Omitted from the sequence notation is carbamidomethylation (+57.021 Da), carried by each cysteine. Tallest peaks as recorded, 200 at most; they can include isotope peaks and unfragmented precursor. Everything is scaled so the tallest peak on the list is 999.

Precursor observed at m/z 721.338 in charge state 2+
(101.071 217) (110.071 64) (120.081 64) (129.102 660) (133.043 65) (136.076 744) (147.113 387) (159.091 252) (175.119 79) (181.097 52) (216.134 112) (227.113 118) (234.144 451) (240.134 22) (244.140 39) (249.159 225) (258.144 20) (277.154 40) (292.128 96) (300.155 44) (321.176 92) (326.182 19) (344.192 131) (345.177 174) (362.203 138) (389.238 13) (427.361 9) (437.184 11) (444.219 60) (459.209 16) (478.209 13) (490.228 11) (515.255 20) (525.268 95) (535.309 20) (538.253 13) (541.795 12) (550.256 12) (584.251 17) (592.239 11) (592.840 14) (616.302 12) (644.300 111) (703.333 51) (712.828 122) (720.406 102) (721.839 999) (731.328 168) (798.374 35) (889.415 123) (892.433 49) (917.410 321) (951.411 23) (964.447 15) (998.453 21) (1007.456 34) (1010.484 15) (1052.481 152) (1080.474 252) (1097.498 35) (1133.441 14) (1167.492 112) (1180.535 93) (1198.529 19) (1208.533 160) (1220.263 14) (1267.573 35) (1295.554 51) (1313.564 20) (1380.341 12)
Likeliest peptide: SRAEAESWYQSK, 0.99
Modifications: none
Formula: C62H92N18O22
Calculated mass: 1440.6634 Da
Bonds covered: 9 of 11
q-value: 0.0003
Annotation: imm(Y) = 136.08, y1-H2O+ = 129.10, y2+ = 234.14, y1+ = 147.11, b8+ = 917.41, imm(W) = 159.09, b9+ = 1080.47, imm(Q) = 101.07, y3-NH3+ = 345.18, b7+ = 731.33, b10+ = 1208.53, a9+ = 1052.48, y3+ = 362.20, y3-H2O+ = 344.19, a8+ = 889.42, precursor-NH3++ = 712.83, b2-NH3+ = 227.11, y2-H2O+ = 216.13, b6+ = 644.30, internal-YQ = 292.13, y4+ = 525.27, y10-H2O+ = 1180.54, b4+ = 444.22, a7+ = 703.33, b11+ = 1295.55, b2+ = 244.14, a11+ = 1267.57, y6+ = 798.37, y8+ = 998.45, b5+ = 515.26, y10+ = 1198.53, b8++ = 459.21, internal-WYQ = 478.21, a6+ = 616.30, internal-SWY = 437.18

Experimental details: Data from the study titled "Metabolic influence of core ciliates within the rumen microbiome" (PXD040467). The sample derives from Bos taurus. The protein sample was treated with trypsin for digestion. The instrument used was Q Exactive HF.